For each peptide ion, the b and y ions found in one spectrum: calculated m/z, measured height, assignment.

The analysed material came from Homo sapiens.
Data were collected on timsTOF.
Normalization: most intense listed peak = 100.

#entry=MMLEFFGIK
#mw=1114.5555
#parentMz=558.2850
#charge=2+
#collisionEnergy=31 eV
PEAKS
260.197 (40) y2
263.088 (42) b2
317.218 (16) y3
376.172 (14) b3
464.287 (29) y4
505.215 (13) b4
611.355 (32) y5
740.398 (38) y6
853.482 (100) y7
969.457 (8) b8
984.522 (67) y8
//

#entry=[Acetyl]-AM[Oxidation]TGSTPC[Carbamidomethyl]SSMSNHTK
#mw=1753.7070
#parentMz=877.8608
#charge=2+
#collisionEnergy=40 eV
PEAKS
261.090 (35) b2
362.138 (38) b3
419.159 (70) b4
499.262 (67) y4
506.192 (100) b5
586.294 (58) y5
607.239 (36) b6
717.335 (30) y6
804.367 (89) y7
891.399 (100) y8
1051.430 (26) y9
1148.482 (29) y10
1169.427 (21) b11
1249.530 (19) y11
1336.562 (23) y12
1393.583 (55) y13
//

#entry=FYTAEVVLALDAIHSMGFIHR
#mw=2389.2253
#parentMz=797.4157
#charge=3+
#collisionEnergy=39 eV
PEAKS
311.139 (73) b2
312.178 (49) y2
412.187 (94) b3
424.216 (35) y7^2
425.262 (20) y3
483.224 (45) b4
492.745 (11) y8^2
584.806 (24) y10^2
612.266 (24) b5
629.352 (71) y5
642.319 (47) y11^2
698.861 (65) y12^2
711.335 (43) b6
734.380 (100) y13^2
760.392 (17) y6
790.922 (65) y14^2
810.403 (36) b7
840.456 (59) y15^2
847.424 (81) y7
889.990 (56) y16^2
923.487 (49) b8
954.512 (53) y17^2
984.483 (33) y8
990.030 (42) y18^2
994.524 (21) b9
1040.554 (43) y19^2
1097.567 (34) y9
1108.564 (22) b20^2
1122.086 (30) y20^2
1168.604 (35) y10
1283.631 (35) y11
1293.672 (57) b12
1396.715 (22) y12
//

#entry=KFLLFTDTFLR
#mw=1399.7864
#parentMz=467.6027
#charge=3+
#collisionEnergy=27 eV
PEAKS
389.255 (44) b3
435.271 (51) y3
502.339 (32) b4
649.407 (73) b5
651.346 (100) y5
752.394 (85) y6
//